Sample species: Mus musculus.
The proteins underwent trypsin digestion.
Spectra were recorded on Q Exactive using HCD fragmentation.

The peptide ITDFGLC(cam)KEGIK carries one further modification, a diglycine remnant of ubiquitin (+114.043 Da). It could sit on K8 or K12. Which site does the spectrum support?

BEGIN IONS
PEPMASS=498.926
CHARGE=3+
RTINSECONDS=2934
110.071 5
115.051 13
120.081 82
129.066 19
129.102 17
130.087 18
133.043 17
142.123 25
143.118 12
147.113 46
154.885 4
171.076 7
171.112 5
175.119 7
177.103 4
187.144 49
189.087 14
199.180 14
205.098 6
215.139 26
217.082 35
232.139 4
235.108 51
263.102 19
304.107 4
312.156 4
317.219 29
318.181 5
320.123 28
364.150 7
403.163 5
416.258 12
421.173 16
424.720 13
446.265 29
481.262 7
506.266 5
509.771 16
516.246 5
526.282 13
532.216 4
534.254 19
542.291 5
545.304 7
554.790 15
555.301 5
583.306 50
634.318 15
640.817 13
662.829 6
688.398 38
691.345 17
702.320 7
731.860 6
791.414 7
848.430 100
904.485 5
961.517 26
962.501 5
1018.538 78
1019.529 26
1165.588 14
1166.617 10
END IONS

Compatible with y1 at 147.113, y3 at 317.219 and y4 at 446.265: K8. Not compatible: K12. The site of modification is K8; the peptide is ITDFGLC(cam)K(gg)EGIK.

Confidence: confident
Explained peaks:
- 147.113: y1
- 317.219: y3
- 446.265: y4
- 688.398: y5
- 848.430: y6
- 424.720: y6++
- 961.517: y7
- 481.262: y7++
- 1018.538: y8
- 509.771: y8++
- 583.306: y9++
- 640.817: y10++
- 691.345: y11++
- 215.139: b2
- 534.254: b5
- 129.102: y1-H2O
- 130.087: y1-NH3
- 312.156: b3-H2O
- 516.246: b5-H2O
- 187.144: a2
- 143.118: internal-GL-CO
- 171.112: internal-GL
- 177.103: internal-FG-CO
- 189.087: internal-TD-CO
- 205.098: internal-FG
- 217.082: internal-TD
- 235.108: internal-DF-CO
- 263.102: internal-DF
- 318.181: internal-FGL
- 320.123: internal-DFG
- 364.150: internal-TDF
- 421.173: internal-TDFG
- 532.216: internal-C(cam)K(gg)E
- 542.291: internal-K(gg)EGI
- 120.081: Imm-F
- 133.043: Imm-C(cam)